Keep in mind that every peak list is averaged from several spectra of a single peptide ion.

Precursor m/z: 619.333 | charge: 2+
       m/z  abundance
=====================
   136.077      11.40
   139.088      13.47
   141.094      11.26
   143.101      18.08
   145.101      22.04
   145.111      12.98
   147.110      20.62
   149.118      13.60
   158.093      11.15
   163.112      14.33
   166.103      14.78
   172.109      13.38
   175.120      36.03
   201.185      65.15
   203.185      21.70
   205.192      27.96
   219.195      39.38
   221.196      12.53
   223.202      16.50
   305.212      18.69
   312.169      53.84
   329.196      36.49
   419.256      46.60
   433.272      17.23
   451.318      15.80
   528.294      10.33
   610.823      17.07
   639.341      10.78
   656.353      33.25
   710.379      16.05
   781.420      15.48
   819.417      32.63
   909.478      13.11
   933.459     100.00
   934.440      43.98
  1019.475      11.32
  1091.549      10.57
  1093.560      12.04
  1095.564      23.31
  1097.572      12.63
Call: [+304.2054]-NYGAAQPGR
Chance of being right: 99%
Mods: an iTRAQ 8-plex tag on the N-terminus; Monoisotopic mass: 1236.6518 Da; Matched intensity: 38%; Cleavages seen: 7 of 8
Fragment annotation:
y1+	175.120
y3+	329.196
y5+	528.294
y7+	656.353
y8+	819.417
b1+	419.256
b3+	639.341
b4+	710.379
b5+	781.420
b6+	909.478
y1-NH3+	158.093
y3-NH3+	312.169
p-NH3++	610.823
imm. Y	136.077
tag ion	305.212

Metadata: Derived from Escherichia coli. The fragments were produced by HCD.